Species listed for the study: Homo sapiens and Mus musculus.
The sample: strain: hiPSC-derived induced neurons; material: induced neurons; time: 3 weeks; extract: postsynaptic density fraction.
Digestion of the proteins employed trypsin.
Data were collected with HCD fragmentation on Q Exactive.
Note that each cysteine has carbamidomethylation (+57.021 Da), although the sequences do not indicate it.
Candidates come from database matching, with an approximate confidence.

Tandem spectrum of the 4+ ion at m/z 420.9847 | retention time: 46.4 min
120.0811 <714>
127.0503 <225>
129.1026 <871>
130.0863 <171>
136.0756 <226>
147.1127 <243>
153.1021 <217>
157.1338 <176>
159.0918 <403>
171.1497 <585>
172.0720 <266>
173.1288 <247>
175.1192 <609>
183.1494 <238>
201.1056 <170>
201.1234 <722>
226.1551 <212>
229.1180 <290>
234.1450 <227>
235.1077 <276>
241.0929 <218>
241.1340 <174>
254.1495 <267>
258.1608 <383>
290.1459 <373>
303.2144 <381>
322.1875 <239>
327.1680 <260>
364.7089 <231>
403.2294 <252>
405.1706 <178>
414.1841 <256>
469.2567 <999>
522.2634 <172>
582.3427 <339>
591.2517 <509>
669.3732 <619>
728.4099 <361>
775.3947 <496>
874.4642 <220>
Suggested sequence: VEPMGPLKTPLFHSK
Match confidence: strong, 90%
Could also be: none close
Elemental formula: C78H125N19O20S
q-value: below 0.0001
Precursor neutral mass: 1679.910 Da
Fragment assignments:
147.11	y1 +K
234.15	y2 +S
728.41	y6
364.71	y6²⁺
229.12	b2 +VE
129.10	y1-H2O
130.09	y1-NH3
669.37	y12-H2O²⁺
201.12	a2
120.08	imm. F